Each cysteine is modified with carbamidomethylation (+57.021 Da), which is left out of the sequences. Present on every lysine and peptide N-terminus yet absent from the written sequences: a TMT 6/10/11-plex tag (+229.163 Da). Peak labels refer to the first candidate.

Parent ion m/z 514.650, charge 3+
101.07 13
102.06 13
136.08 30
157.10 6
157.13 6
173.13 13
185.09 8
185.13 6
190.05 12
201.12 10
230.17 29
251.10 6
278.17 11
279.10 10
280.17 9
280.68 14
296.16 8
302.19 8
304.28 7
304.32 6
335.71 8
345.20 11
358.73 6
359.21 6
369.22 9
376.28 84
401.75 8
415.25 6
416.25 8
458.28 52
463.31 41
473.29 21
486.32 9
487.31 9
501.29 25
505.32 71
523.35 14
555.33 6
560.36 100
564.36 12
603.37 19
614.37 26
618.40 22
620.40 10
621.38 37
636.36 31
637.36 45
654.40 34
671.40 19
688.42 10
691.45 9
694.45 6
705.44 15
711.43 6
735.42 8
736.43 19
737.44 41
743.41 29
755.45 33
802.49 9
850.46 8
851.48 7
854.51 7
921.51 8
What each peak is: 376.28: y1 +K, 463.31: y2 +S, 560.36: y3 +P, 280.68: y3++, 688.42: y4 +Q, 345.20: b1 +D, 458.28: b2 +I, 555.33: b3 +P, 654.40: b4 +V, 755.45: b5 +T, 854.51: b6 +V, 671.40: y4-NH3, 335.71: y4-H2O++, 737.44: b5-H2O, 101.07: imm. Q, 230.17: cleaved tag
Possible identities: {"DIPVTVQPSK": "99%"}
Calculated mass: 1540.9230 Da; Explained intensity: 42%; Cleavages seen: 9 of 9; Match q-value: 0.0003; Order not fixed by the main ion series: none

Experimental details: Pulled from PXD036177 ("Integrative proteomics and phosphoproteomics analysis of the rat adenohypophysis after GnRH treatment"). Taxonomy: Rattus norvegicus. Sample details: material: adenohypophysis; multiplexed conditions: negative control and GnRH (gonadorelin) treated. Protease for the digest: trypsin. Setup: Q Exactive HF, HCD.